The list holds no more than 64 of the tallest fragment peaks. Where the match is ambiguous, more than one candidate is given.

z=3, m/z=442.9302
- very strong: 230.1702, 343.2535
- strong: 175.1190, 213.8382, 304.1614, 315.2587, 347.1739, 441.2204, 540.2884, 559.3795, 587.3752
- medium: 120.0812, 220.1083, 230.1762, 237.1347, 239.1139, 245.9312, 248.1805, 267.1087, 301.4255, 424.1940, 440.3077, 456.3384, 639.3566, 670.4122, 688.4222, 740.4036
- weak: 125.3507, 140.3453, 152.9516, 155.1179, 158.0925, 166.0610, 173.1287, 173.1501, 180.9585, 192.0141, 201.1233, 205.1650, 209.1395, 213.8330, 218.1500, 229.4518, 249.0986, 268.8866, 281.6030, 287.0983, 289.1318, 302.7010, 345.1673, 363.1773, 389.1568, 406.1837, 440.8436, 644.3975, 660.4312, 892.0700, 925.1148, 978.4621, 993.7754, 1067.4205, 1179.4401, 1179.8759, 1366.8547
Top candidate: (tmt)-LPFTVVHER
How sure: 99%
PTMs: a TMT 6/10/11-plex tag on the N-terminus
Elemental formula: C59[13C]4H100N15[15N]O15
Monoisotopic mass: 1325.7659 Da
Mass error: +2.2 ppm
Explained intensity: 70%
Cleavages seen: 8 of 8
Source protein: GPI-anchor transamidase component PIGS (Pigs, Q6PD26)
Species: Mus musculus
Order not fixed by the main ion series: none
Annotated peaks:
- b1, 343.2535
- whole tag, 230.1702
- y1, 175.1190
- y3, 441.2204
- y4, 540.2884
- b3, 587.3752
- a1, 315.2587
- y2, 304.1614
- a3, 559.3795
- y3-17, 424.1940
- b4, 688.4222
- b4-18, 670.4122
- int. VH, 237.1347
- y5, 639.3566
- int. HE, 267.1087
- b2, 440.3077
- imm(F), 120.0812
- y6, 740.4036
- int. HE-28, 239.1139
- int. VH-28, 209.1395
- y1-17, 158.0925
- int. HE-18, 249.0986
- a4, 660.4312
- int. TV-28, 173.1287
- int. TV, 201.1233

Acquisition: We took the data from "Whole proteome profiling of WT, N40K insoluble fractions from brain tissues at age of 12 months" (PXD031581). organism=Mus musculus. Experimental condition: run type: fraction series; material: hippocampus; time: 12 months of age; extract: RIPA-insoluble fraction (8 M urea, 2% SDS); tmt mix: wild type and N40K transgenic; fraction: 28. Proteolytic enzyme: trypsin. Data were collected with HCD fragmentation on Q Exactive HF.